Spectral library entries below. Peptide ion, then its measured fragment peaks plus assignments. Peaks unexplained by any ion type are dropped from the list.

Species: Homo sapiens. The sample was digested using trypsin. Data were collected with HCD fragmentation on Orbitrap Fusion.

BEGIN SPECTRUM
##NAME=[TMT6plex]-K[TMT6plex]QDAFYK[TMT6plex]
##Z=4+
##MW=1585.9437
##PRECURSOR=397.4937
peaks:
    120.081/57 imm. F
    136.076/44 imm. Y
    230.170/31 whole tag
    294.218/7 b1^2
    358.246/6 b2^2
    376.275/54 y1
    393.233/1 parent-17^4
    415.760/100 b3^2
    451.279/22 b4^2
    524.812/5 b5^2
    539.339/22 y2
    686.407/2 y3
END SPECTRUM
Reliability: very high

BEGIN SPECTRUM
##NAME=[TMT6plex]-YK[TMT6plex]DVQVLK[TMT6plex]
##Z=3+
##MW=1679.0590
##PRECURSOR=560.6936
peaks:
    136.076/25 imm. Y
    230.170/100 whole tag
    376.275/75 y1
    393.234/6 b1
    433.261/53 b3^2
    482.798/9 b4^2
    489.359/26 y2
    546.824/32 b5^2
    555.013/6 parent-17^3
    588.426/13 y3
    596.362/15 b6^2
    716.488/6 y4
    815.551/11 y5
    865.510/6 b3
    964.573/17 b4
END SPECTRUM
Reliability: very high

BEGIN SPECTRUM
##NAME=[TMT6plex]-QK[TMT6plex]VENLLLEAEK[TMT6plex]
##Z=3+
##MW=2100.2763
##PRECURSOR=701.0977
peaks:
    230.169/58 whole tag
    376.274/34 y1
    407.781/7 b3^2
    472.301/29 b4^2
    505.318/19 y2
    529.323/100 b5^2
    576.353/34 y3
    585.864/71 b6^2
    642.406/47 b7^2
    687.387/6 y4-18
    698.950/9 b8^2
    705.396/42 y4
    763.469/9 b9^2
    763.969/13 b9^2+i
    818.478/42 y5
    931.562/15 y6
    1057.630/11 b5
    1158.697/5 y8
    1170.731/5 b6
    1283.792/5 b7
END SPECTRUM
Reliability: very high

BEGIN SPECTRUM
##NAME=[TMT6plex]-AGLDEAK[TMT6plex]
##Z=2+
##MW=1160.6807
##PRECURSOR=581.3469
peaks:
    230.170/100 whole tag
    273.211/11 a1
    301.204/12 b1
    358.225/10 b2
    376.276/44 y1
    443.314/10 a3
    447.312/37 y2
    471.313/10 b3
    558.343/6 y3-18
    576.356/24 y3
    586.338/40 b4
    691.380/14 y4
    715.381/20 b5
    786.416/11 b6
    861.481/16 y6
END SPECTRUM
Reliability: very high

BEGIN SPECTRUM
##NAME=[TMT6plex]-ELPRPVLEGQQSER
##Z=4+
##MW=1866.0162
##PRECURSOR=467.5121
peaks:
    158.092/17 y1-17
    175.119/100 y1
    186.087/15 GQ internal
    189.086/9 SE-28 internal
    217.082/11 SE internal
    230.170/46 whole tag
    304.161/21 y2
    331.217/9 a1
    359.214/19 b1
    363.228/24 b4^2
    391.193/66 y3
    411.759/13 b5^2
    461.291/90 b6^2
    472.295/14 b2
    501.242/20 y4-18
    502.226/29 y4-17
    517.832/74 b7^2
    519.253/56 y4
    582.352/60 b8^2
    601.862/8 b9-18^2
    602.357/8 b9-17^2
    610.864/44 b9^2
    630.284/8 y5-17
    674.890/16 b10^2
    687.306/10 y6-17
    704.329/8 y6
    708.421/15 b4-17
END SPECTRUM
Reliability: very high